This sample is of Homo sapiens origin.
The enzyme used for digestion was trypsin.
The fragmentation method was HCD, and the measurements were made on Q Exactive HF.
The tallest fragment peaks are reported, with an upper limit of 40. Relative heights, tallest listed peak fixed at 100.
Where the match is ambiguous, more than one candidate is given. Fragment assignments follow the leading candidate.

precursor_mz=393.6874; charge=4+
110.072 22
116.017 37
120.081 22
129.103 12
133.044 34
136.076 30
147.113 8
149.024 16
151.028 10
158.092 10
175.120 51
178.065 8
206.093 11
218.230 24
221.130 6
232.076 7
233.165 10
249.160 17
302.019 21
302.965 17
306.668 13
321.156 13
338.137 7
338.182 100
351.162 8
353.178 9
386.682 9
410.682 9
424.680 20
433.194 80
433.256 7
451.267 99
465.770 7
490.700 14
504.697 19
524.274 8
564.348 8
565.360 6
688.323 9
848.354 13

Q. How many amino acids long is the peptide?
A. Residue count: 12.

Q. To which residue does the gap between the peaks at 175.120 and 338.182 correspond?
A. The residue matching the gap of 163.062 is tyrosine (Y), residue mass 163.063.

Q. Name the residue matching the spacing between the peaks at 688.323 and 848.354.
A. Spacing 160.031 -> cysteine (C) with carbamidomethylation, residue mass 160.031.

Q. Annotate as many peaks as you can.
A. imm H = 110.07; imm C(cam) = 133.04; imm Y = 136.08; y_1-NH3 = 158.09; y_1 = 175.12; internal AC(cam) = 232.08; y_2-NH3 = 321.16; y_2 = 338.18; b_7++ = 424.68; y_3-H2O = 433.26; y_3 = 451.27; b_8++ = 504.70; y_4 = 564.35; b_6 = 688.32; b_7 = 848.35

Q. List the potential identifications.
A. HGKYMAC(cam)C(cam)LLYR
Match probability: 99%